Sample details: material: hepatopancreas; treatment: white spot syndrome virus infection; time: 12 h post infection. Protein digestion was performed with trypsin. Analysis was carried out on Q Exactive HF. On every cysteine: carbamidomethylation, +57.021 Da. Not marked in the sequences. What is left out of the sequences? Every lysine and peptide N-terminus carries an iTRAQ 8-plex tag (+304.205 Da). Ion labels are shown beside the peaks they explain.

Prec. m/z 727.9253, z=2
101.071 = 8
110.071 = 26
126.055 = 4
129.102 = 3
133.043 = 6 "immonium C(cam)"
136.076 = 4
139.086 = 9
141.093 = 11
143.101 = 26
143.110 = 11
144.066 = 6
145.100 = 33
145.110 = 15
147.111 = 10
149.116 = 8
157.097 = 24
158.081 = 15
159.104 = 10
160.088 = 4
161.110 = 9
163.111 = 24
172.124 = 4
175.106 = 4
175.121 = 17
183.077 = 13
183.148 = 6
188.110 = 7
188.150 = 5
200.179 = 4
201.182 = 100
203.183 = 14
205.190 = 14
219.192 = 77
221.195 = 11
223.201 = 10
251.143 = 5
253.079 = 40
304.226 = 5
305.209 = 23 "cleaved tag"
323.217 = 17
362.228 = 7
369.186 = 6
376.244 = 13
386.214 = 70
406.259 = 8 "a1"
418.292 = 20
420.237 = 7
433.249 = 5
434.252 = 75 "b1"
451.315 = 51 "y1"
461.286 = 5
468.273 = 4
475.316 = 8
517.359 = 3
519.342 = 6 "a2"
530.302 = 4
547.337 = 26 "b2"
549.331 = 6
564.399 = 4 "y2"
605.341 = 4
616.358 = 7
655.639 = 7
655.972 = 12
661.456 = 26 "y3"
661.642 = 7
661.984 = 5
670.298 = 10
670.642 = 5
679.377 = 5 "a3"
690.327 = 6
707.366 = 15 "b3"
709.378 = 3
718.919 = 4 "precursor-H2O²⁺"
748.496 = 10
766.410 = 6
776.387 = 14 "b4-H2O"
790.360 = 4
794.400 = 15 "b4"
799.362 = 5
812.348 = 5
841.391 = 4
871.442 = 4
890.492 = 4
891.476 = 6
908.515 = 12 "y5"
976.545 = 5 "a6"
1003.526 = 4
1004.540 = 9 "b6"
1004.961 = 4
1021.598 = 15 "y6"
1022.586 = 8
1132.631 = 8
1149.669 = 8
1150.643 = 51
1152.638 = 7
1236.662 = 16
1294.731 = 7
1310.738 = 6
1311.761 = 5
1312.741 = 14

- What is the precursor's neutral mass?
  1453.836 Da = 2 × (m/z − 1.00728).

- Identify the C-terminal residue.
  K, lysine.

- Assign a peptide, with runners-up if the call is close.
  1. EICSPIK (confident, 99%)

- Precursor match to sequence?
  Calculation gives m/z 727.9285, hence an error of -4.4 ppm.